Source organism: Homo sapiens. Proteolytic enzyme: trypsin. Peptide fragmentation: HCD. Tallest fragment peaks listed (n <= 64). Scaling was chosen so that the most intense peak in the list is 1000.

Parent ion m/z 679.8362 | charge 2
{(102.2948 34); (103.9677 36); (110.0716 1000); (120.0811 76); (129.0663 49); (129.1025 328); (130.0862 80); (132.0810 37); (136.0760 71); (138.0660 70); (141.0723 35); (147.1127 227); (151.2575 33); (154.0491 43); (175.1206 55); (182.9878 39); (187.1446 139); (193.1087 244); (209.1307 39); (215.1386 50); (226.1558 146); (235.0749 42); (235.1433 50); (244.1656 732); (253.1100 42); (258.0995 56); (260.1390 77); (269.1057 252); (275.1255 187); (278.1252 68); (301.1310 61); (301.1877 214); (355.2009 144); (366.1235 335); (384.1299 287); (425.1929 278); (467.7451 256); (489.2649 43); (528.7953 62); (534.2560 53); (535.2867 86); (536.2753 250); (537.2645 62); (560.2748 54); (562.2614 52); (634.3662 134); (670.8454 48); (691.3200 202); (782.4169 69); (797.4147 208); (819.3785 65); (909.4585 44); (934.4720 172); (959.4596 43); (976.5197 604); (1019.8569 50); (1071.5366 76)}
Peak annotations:
147.11  y1 +K
244.17  y2 +P
535.29  y4 +YQ
634.37  y5 +V
797.41  y6 +Y
934.47  y7 +H
467.75  y7^2
1071.54  y8 +H
536.28  y8^2
425.19  b3 +TWH
562.26  b4 +H
129.10  y1-18
130.09  y1-17
226.16  y2-18
355.20  y3-17
260.14  a2
534.26  a4
275.13  int(HH)
301.13  int(HY)
110.07  imm H
136.08  imm Y
Leading candidate: TWHHYVYQPK
Assignment confidence: very high
Modified residues: none | Error: +0.8 ppm | Bond coverage: 7 of 9 | From protein: Zinc finger protein 608 (ZNF608, Q9ULD9) | Location: 1241-1250 | Stretches of unproven order: T1-W2, Y7-Q8